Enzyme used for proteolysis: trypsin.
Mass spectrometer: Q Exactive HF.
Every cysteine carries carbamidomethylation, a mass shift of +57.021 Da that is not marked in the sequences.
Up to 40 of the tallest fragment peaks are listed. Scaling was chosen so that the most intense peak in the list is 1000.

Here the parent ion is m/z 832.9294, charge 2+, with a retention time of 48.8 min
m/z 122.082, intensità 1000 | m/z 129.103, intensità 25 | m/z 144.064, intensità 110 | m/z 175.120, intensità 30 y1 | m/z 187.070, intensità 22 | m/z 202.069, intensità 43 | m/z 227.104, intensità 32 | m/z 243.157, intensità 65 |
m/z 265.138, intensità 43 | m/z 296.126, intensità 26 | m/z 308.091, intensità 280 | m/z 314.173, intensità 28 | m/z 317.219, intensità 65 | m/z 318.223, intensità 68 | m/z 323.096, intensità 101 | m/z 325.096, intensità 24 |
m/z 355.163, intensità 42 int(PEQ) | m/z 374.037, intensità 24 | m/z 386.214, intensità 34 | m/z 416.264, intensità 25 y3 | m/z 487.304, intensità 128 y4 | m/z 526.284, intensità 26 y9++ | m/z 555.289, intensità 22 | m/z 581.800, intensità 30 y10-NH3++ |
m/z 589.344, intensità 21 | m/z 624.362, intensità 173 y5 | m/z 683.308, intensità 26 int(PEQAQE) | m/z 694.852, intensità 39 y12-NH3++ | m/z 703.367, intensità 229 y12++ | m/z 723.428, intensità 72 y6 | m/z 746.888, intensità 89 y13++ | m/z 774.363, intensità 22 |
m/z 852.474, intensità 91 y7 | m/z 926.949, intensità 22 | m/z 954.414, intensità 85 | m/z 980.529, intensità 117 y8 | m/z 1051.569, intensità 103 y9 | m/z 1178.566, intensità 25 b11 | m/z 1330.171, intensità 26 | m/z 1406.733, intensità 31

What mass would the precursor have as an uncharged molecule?
Using (m/z − 1.00728) × 2, the mass is 1663.844 Da.

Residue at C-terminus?
R, that is, arginine.

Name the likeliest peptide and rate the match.
TASPEQAQEVHAQLR, probability 99%

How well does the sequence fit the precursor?
Calculation gives m/z 832.9212, hence an error of +9.9 ppm.

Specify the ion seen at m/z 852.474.
m/z 852.474 is assigned as y7, that is, the last 7 residues (EVHAQLR), charge 1+.

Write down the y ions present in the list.
y1, y3, y4, y5, y6, y7, y8, y9, y12 and y13.

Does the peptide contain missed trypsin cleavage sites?
Missed sites: 0.